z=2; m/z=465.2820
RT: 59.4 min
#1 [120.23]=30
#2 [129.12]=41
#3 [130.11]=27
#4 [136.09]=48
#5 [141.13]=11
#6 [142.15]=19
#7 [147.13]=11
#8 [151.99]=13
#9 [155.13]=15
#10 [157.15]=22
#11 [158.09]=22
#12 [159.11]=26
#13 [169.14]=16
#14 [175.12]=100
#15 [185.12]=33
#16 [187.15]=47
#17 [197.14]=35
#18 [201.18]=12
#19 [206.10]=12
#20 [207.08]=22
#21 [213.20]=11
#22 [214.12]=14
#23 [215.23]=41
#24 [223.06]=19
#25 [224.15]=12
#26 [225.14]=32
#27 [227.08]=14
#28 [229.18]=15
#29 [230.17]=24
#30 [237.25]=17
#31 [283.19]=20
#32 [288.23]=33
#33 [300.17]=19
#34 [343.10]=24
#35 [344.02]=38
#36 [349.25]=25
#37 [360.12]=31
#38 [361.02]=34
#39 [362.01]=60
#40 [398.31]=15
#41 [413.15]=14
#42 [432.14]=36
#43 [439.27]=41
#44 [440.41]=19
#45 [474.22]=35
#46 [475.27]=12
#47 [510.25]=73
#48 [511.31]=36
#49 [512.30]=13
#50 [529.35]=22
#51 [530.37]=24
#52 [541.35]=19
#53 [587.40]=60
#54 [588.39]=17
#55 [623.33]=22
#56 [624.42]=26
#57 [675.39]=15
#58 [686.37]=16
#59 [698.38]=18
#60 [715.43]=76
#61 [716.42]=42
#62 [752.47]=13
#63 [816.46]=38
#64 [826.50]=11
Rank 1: LTQLWLR
Estimated probability: 99%
PTMs: none
Calculated mass: 928.5494 Da
Precursor mass error: +0.0 ppm
Share of listed intensity explained: 37%
Cleavages seen: 6 of 6
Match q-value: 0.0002
Organism: Mycolicibacterium smegmatis
Observed mass: 928.549 Da
Annotation: 175.12 y1, 715.43 y5, 587.40 y4, 187.15 a2, 716.42 y5+i, 215.23 b2, 816.46 y6, 197.14 b2-H2O, 474.22 y3, 288.23 y2, 624.42 b5-H2O, 159.11 immonium W, 343.10 b3, 157.15 y1-H2O, 698.38 y5-NH3, 588.39 y4+i, 475.27 y3+i

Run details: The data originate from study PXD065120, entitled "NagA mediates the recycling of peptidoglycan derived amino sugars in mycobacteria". Biological source: Mycolicibacterium smegmatis. Digestion was done with trypsin. Measured on Orbitrap Fusion. Fragment tolerance: 0.5 m/z.